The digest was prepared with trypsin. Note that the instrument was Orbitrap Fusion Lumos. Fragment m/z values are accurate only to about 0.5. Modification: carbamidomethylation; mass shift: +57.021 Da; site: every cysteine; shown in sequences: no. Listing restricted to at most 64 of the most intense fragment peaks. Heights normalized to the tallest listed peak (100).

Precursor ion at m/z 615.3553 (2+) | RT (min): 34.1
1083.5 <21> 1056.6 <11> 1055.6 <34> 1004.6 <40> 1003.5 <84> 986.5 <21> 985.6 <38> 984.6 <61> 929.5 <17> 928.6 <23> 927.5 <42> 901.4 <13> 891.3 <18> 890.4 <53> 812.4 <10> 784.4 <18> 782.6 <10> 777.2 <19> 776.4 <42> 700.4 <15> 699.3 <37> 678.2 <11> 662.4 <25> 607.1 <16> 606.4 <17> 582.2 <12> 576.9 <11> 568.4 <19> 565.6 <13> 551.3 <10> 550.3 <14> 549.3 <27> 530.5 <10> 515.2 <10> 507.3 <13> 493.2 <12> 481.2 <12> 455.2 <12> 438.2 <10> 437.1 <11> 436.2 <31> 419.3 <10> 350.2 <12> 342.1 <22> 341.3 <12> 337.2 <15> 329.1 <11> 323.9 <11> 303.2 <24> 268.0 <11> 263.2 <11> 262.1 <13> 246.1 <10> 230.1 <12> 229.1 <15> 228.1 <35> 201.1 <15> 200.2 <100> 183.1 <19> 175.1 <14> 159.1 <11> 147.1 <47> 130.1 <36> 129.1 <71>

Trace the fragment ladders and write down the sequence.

Precursor m/z 615.3553 at 2+ works out to 1228.696 Da neutral mass.

The y series is read from the C-terminus and starts from water plus a proton (19.018):
y1 147.1: +128.1 = K/Q
y2 246.1: +99.0 = V
y3 303.2: +57.1 = G
y? 662.4: +359.2 = an open gap
y? 776.4: +114.0 = N
Difference between MH+ and the last y ion: 453.3 = an open gap

b fragments, read from the N-terminus, starting with one proton (1.007):
b? 568.4: +567.4 = an open gap
b? 699.3: +130.9 = M
b? 812.4: +113.1 = L/I
b? 927.5: +115.1 = D
b? 984.6: +57.1 = G
b? 1083.5: +98.9 = V
How far from the last b ion to MH+ minus water? 128.2 = K/Q

Sequence with mass gaps: (453.3 Da)NMLDGV(K/Q). Leu and Ile weigh the same, so both are written L.

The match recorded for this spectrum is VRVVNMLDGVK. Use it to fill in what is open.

VRVV weighs 453.306, for the gap of 453.3.
The whole peptide comes to 1228.696 Da, against 1228.696 measured.

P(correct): 99%
Peak identities: y1-H2O at 129.1, y1 at 147.1, a2 at 228.1, y2 at 246.1, y3 at 303.2, b3-H2O at 337.2, b5 at 568.4, precursor-H2O²⁺ at 606.4, y6 at 662.4, b6 at 699.3, b6+i at 700.4, y7 at 776.4, y7+i at 777.2, a7 at 784.4, b7 at 812.4, b8 at 927.5, b8+i at 928.6, b9 at 984.6, b9+i at 985.6, b10 at 1083.5